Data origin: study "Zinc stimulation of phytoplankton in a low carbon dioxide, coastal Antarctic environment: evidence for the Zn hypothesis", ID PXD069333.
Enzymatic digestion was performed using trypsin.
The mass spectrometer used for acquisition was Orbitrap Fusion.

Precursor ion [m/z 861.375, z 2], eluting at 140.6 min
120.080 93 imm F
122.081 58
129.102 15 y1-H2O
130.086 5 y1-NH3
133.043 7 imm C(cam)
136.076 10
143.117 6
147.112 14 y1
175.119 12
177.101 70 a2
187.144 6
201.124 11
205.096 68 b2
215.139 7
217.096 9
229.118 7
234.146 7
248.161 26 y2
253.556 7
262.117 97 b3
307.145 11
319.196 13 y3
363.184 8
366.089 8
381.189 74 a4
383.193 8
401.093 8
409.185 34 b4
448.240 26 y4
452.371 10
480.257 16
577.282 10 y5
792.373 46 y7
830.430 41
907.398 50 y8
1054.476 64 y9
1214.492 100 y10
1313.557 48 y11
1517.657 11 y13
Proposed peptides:
1. GFGFVC[Carbamidomethyl]FDSQEEATK (prob. 0.99)
Theoretical neutral mass: 1720.7403 Da; Explained intensity: 78%; Bond coverage: 12 of 14; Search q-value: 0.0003; Observed mass: 1720.735 Da; Residues whose order the peaks leave open: G1-F2, S9-Q10